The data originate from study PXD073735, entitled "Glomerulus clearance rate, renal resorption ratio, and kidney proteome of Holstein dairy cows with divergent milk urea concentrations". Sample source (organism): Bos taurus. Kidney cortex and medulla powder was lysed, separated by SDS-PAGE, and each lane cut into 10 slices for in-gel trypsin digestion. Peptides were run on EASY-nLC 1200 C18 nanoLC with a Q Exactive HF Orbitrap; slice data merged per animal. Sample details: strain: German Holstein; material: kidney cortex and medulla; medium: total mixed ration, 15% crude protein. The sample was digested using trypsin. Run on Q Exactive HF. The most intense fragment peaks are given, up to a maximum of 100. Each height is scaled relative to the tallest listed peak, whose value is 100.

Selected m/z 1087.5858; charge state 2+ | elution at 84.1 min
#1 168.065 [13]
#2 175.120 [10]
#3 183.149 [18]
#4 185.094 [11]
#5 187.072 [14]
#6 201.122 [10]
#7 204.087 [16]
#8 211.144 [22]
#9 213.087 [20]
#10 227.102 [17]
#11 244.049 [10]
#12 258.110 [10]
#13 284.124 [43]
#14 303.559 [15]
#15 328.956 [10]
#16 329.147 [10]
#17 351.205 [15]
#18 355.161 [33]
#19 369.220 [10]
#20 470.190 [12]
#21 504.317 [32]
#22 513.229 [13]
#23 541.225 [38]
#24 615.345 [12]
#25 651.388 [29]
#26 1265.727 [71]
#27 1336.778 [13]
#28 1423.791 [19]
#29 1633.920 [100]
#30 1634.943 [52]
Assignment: GEPDAAPLSAPAFSLVFPFLK
Chance of being right: 90%
Mods: none
Calculated mass: 2173.1459 Da
Error: +5.1 ppm
Matched intensity: 75%
Source protein: Stalled ribosome sensor GCN1 (GCN1, A0A3Q1N191)
Protein's organism: Bos taurus
Observed mass: 2173.157 Da
Stretches of unproven order: G1-E2, D4-A5, P7-L8, P11-V16, P18-K21
Matched peaks: {"183.149": "int PL-CO", "185.094": "int PD-CO", "187.072": "b2", "201.122": "int LS", "211.144": "int PL", "213.087": "int PD", "227.102": "int EP", "258.110": "int DAA", "284.124": "b3", "355.161": "int PDAA", "470.190": "b5", "504.317": "y4", "513.229": "a6", "541.225": "b6", "651.388": "y5", "1265.727": "y11", "1336.778": "y12", "1423.791": "y13", "1633.920": "y15"}